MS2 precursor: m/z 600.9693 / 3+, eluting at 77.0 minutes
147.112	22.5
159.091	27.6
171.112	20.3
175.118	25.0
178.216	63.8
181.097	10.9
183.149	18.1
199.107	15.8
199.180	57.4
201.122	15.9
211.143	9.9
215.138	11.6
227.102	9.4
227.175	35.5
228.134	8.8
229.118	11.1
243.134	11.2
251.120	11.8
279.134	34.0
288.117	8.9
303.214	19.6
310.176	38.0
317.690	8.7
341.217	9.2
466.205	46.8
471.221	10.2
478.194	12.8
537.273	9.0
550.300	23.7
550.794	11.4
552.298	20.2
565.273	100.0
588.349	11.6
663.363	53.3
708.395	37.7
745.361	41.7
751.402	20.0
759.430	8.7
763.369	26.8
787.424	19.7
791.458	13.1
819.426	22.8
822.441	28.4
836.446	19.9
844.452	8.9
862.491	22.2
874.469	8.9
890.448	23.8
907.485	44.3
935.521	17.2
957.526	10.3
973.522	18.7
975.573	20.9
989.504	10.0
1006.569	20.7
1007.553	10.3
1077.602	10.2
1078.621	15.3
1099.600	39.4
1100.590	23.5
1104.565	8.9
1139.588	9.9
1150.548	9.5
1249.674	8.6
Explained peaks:
147.112 y1
310.176 y2
466.205 b4
552.298 y4
565.273 b5
708.395 y6
745.361 b7-H2O
763.369 b7
819.426 y7-NH3
836.446 y7
890.448 y8-NH3
907.485 y8
1139.588 y10
1150.548 b11
Possible identities: {"HNDVVPTMAQGVLEYK": "85%", "HNDVVPTMAQGVIEYK": "15%"}
Monoisotopic mass: 1799.8876 Da
Precursor error: -0.9 ppm
Explained intensity: 34%
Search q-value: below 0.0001
Measured neutral mass: 1799.886 Da
Residues whose order the peaks leave open: H1-V4, L13-E14

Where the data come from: Species: Homo sapiens. Recorded for this sample: material: retinal pigment epithelium, organelle-enriched fraction; clinical group: early AMD (Minnesota Grading System stage 2). Digestion: trypsin. For these measurements the instrument was Orbitrap Fusion Lumos.